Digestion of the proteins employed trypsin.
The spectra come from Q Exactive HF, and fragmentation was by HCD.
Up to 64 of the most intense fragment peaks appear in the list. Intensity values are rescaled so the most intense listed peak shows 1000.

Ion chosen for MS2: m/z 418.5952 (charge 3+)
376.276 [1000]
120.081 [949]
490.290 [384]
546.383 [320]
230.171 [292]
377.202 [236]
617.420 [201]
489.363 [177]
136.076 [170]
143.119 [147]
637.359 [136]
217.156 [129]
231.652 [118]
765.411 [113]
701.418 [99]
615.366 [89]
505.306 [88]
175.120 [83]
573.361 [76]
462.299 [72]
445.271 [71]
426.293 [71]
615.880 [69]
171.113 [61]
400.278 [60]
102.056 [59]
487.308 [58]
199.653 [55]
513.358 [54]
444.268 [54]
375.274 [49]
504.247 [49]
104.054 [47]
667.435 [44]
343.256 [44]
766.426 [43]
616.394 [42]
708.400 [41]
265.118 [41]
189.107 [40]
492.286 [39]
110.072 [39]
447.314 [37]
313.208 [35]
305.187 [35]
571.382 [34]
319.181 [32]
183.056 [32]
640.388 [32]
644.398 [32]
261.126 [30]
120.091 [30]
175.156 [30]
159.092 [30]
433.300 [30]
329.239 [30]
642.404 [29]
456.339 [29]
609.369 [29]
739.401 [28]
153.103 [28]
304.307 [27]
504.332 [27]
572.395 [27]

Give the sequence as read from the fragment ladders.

The precursor, m/z 418.5952 with charge state 3+, has neutral mass 1252.764 Da.

The y ladder begins at 19.018 (water plus a proton) and is read from the C-terminus:
y1 376.276: +357.258 = K(+229.16)
y2 489.363: +113.087 = L/I
y3 546.383: +57.020 = G
y4 617.420: +71.037 = A
Last y ion to MH+: 636.35 = a stretch of undetermined residues

Series: b; read from: N-terminus; start: a proton (1.007):
b1 377.202: +376.195 = M(+15.99) with the terminal +229.16
b2 490.290: +113.088 = L/I
b3 637.359: +147.069 = F
b4 708.400: +71.041 = A
b5 765.411: +57.011 = G
Gap from the last b ion to MH+ - H2O: 470.35 = a gap that fits K(+229.16) + L/I (order open)

The assignment is [TMT6plex]-M[Oxidation]IFAGIK[TMT6plex], and calculation gives its mass as 1252.762 Da. The masses do not tell L from I, so that choice is not read from the ladders.

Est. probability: 99%
Interpreted peaks: imm(M) = 104.054; imm(F) = 120.081; GI-CO internal = 143.119; GI internal = 171.113; tag ion = 230.171; y1 = 376.276; b1 = 377.202; b2-CH4SO = 426.293; a2 = 462.299; y2 = 489.363; b2 = 490.290; y3 = 546.383; b3-CH4SO = 573.361; a3 = 609.369; y4 = 617.420; b3 = 637.359; b4-CH4SO = 644.398; b5-CH4SO = 701.418; b4 = 708.400; b5 = 765.411